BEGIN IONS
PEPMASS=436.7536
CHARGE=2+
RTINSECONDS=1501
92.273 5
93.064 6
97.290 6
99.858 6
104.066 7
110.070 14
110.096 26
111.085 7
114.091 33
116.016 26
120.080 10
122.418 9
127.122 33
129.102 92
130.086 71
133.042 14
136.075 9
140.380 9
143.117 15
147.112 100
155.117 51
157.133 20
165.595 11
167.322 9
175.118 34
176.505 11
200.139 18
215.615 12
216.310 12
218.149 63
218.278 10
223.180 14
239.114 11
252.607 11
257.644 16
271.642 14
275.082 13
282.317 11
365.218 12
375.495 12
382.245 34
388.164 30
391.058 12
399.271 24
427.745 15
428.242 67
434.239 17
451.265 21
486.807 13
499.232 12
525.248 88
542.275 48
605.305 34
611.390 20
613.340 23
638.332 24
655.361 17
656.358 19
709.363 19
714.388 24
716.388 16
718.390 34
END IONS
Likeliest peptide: (+26.02)-KLNC(+57.02)LAK [highly likely]
Modifications: an acetaldehyde adduct on the N-terminus and carbamidomethylation on C4 | Monoisotopic mass: 871.4950 Da | Mass error: -2.6 ppm | Share of listed intensity explained: 60% | Cleavages seen: 6 of 6 | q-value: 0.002 | Protein match: Lipoprotein (Fjoh_4478, A5FBE8) | Location: 52-58 | Organism: Flavobacterium johnsoniae | Measured neutral mass: 871.493 Da
What each peak is:
a1	127.12
y1-H2O	129.10
y1-NH3	130.09
imm(C(cam))	133.04
y1	147.11
b1	155.12
y2-H2O	200.14
y2	218.15
b4++	271.64
internal NC(+57.02)	275.08
b3-NH3	365.22
b3	382.25
internal LNC(+57.02)	388.16
parent-H2O++	427.75
parent-NH3++	428.24
b4-NH3	525.25
b4	542.28
y5	605.31
b5-NH3	638.33
b5	655.36
b6-NH3	709.36
y6	718.39

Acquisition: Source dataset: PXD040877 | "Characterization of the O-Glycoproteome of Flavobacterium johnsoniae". The sample derives from Flavobacterium johnsoniae UW101. Recorded for this sample: strain: UW101; extract: SDS-PAGE gel bands, trypsin digest. Digestion of the proteins employed trypsin. Instrument = Orbitrap Fusion Lumos.